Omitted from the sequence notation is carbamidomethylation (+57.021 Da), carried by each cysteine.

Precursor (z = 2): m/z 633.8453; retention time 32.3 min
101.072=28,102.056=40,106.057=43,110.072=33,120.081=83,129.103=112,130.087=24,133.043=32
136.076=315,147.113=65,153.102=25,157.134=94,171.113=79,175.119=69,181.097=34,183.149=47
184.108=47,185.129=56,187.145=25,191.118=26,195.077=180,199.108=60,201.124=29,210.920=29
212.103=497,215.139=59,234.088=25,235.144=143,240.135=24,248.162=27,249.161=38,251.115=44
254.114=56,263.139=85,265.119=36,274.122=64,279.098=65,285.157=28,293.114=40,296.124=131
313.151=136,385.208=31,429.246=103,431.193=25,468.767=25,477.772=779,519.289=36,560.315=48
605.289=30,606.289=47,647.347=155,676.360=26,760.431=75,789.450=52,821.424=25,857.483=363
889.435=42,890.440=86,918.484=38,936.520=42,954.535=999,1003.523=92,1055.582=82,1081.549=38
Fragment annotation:
954.54 → y10
477.77 → y10^2+
212.10 → b2
857.48 → y9
195.08 → b2-NH3
647.35 → y7
313.15 → b3
296.12 → b3-NH3
429.25 → y9^2+
1055.58 → y11
171.11 → int. GL
760.43 → y8
175.12 → y1
199.11 → int. PT
560.32 → y6
184.11 → a2
936.52 → y10-H2O
519.29 → y11-H2O^2+
181.10 → int. PT-H2O
201.12 → int. IS
285.16 → a3
468.77 → y10-H2O^2+
Suggested sequence: NPTPPISGAGLSR 99%
Calculated monoisotopic mass: 1265.6728 Da
Error: +2.6 ppm
Explained intensity: 63%
Bonds covered: 7 of 12
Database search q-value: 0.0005
Protein: Protein LSM14 homolog A-like (LOC116304728, A0A6P8ITX6)
Protein positions: 164-176

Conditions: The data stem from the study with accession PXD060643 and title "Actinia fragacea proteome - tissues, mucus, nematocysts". Source organism: Actinia fragacea. Sample details: extract: SDT buffer protein extract, trypsin digest. Digestion protease: trypsin. The instrument in this experiment was Q Exactive HF; ions were fragmented by HCD.